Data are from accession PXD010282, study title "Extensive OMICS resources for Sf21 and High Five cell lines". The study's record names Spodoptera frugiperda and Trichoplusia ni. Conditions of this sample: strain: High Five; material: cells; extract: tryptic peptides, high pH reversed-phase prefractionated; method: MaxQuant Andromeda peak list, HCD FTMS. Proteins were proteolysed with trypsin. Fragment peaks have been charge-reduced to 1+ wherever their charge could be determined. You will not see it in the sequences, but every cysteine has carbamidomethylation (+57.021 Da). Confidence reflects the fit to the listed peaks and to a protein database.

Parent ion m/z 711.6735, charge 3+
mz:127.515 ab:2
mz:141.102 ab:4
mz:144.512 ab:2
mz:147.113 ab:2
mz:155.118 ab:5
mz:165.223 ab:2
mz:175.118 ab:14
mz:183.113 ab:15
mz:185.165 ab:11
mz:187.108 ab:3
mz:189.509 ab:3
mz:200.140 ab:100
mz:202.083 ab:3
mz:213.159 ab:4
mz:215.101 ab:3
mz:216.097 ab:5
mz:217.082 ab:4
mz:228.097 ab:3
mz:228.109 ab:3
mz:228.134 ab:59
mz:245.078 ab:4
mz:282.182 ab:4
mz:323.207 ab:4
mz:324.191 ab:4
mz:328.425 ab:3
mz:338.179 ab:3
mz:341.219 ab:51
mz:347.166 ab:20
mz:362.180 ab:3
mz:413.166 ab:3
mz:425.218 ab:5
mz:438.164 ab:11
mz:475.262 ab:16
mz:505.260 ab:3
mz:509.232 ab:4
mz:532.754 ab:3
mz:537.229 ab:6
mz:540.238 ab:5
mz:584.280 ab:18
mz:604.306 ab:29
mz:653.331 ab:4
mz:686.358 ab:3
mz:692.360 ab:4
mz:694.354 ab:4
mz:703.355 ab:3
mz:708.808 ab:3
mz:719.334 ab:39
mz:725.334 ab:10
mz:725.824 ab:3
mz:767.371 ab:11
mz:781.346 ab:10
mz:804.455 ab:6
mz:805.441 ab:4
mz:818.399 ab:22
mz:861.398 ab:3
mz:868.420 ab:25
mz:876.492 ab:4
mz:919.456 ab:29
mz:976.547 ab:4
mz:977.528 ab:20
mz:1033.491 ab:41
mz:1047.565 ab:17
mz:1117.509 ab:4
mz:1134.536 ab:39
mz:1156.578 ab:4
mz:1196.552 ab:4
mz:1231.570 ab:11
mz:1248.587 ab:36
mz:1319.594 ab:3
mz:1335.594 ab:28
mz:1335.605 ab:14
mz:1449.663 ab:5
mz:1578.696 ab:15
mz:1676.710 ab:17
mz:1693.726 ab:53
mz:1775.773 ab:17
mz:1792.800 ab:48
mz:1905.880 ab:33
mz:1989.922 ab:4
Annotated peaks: [(175.12, "y1"), (347.17, "y3"), (475.26, "y4"), (604.31, "y5"), (719.33, "y6"), (818.40, "y7"), (919.46, "y8"), (1033.49, "y9"), (1134.54, "y10"), (1248.59, "y11"), (1335.61, "y12"), (1449.66, "y13"), (725.33, "y13^2+"), (1578.70, "y14"), (1693.73, "y15"), (1792.80, "y16"), (1905.88, "y17"), (228.13, "b2"), (341.22, "b3"), (1117.51, "y10-17"), (1231.57, "y11-17"), (781.35, "y14-17^2+"), (1676.71, "y15-17"), (1775.77, "y16-17"), (323.21, "b3-18"), (324.19, "b3-17"), (1196.55, "b11-18"), (200.14, "a2"), (185.17, "LV-28 internal"), (187.11, "VD-28 internal"), (202.08, "NS internal"), (213.16, "LV internal"), (215.10, "VD internal"), (216.10, "NT internal"), (217.08, "DE-28 internal"), (245.08, "DE internal")]
Sequence: NLLVDENSNTNTVDEKGDR
Reliability: 99%
Modifications: none
Calculated monoisotopic mass: 2131.9982 Da
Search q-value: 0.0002
Protein's organism: Trichoplusia ni
Neutral mass: 2131.999 Da
Order not shown by the fragments: N1-L2, G17-D18